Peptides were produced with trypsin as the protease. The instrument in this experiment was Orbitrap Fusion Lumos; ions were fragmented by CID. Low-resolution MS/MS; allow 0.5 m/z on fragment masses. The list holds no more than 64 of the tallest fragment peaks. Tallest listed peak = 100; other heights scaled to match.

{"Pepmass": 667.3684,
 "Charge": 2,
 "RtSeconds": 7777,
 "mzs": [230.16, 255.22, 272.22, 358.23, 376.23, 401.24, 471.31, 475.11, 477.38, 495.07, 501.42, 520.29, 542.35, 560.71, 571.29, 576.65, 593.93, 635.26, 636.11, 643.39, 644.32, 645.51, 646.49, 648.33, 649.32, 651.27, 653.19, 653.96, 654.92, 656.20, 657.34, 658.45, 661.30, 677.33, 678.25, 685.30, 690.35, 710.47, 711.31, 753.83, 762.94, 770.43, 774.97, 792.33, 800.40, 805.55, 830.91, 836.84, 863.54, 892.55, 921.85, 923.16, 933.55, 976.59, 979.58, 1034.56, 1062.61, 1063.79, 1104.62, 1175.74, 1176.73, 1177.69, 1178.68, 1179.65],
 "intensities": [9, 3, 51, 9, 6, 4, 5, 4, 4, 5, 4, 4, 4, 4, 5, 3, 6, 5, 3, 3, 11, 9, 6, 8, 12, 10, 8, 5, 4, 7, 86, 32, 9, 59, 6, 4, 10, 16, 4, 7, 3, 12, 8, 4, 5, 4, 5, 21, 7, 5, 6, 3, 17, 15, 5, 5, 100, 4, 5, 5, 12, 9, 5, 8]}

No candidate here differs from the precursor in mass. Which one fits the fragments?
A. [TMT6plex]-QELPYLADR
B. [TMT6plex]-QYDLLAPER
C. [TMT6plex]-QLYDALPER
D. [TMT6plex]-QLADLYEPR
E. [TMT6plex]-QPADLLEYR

D, [TMT6plex]-QLADLYEPR.

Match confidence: very strong
Labelled peaks:
* 255.22 = y2-NH3
* 272.22 = y2
* 358.23 = b1
* 401.24 = y3
* 471.31 = b2
* 542.35 = b3
* 657.34 = b4
* 677.33 = y5
* 678.25 = y5 isotope
* 770.43 = b5
* 792.33 = y6
* 863.54 = y7
* 933.55 = b6
* 976.59 = y8
* 1034.56 = a7
* 1062.61 = b7
* 1063.79 = b7 isotope